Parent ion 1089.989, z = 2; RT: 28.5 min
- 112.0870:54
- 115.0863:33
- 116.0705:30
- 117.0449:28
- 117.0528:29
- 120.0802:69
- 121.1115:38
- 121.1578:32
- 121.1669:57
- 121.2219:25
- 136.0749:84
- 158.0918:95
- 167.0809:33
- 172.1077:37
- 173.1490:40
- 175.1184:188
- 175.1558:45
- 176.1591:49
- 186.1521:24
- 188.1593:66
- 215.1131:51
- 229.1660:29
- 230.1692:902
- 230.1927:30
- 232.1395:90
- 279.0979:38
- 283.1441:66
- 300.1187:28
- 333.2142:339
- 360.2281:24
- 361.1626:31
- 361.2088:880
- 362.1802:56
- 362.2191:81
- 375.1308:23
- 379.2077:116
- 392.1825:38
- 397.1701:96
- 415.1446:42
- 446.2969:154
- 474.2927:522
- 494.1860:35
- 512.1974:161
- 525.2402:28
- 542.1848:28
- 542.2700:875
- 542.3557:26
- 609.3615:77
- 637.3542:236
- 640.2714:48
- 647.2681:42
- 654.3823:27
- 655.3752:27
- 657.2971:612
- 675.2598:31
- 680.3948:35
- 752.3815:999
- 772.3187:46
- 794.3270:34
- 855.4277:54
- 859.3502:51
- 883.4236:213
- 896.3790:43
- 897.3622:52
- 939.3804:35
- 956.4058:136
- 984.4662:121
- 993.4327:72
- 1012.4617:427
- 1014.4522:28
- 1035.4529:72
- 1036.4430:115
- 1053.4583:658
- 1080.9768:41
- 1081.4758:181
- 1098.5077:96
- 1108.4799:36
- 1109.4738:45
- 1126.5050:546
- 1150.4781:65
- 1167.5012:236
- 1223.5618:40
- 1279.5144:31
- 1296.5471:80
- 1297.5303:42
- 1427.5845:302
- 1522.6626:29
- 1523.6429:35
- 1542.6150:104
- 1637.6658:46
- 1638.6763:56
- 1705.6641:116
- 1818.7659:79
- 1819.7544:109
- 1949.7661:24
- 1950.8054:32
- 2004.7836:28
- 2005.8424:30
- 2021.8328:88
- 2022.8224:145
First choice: (tmt)-MLYDMENPPSDDYFGR [99%]
Modified residues: a TMT 6/10/11-plex tag on the N-terminus; Chemical formula: C93[13C]4H140N21[15N]O31S2; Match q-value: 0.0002; Neutral mass: 2177.963 Da; Order not shown by the fragments: none
Assignments: immonium R-NH3 (112.0870); immonium F (120.0802); immonium Y (136.0749); y1-NH3 (158.0918); y1 (175.1184); y2-NH3 (215.1131); intact tag (230.1692); y2 (232.1395); internal-YD (279.0979); internal-PSD (300.1187); a1 (333.2142); b1 (361.2088); y3-NH3 (362.1802); internal-MEN (375.1308); y3 (379.2077); internal-LYD (392.1825); internal-PPSD (397.1701); internal-PSDD (415.1446); a2 (446.2969); b2 (474.2927); internal-PPSDD (512.1974); y4-NH3 (525.2402); y4 (542.2700); a3 (609.3615); b3 (637.3542); y5-NH3 (640.2714); y5 (657.2971); internal-PPSDDY (675.2598); b4 (752.3815); y6 (772.3187); a5 (855.4277); y7 (859.3502); b5 (883.4236); y8-NH3 (939.3804); y8 (956.4058); a6 (984.4662); b6 (1012.4617); y9-H2O (1035.4529); y9 (1053.4583); precursor-H2O++ (1080.9768); precursor-NH3++ (1081.4758); a7 (1098.5077); b7-NH3 (1109.4738); b7 (1126.5050); y10-NH3 (1150.4781); y10 (1167.5012); b8 (1223.5618); y11-NH3 (1279.5144); y11 (1296.5471); y12 (1427.5845); b11 (1522.6626); y13 (1542.6150); y14 (1705.6641); y15 (1818.7659); y15 13C (1819.7544)

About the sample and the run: The sample under study is from Gallus gallus. Sample conditions: strain: specific-pathogen-free chicken; material: bursa of Fabricius; fraction: 5. Proteolytic enzyme: trypsin. Instrument: Q Exactive Plus (fragmentation by HCD).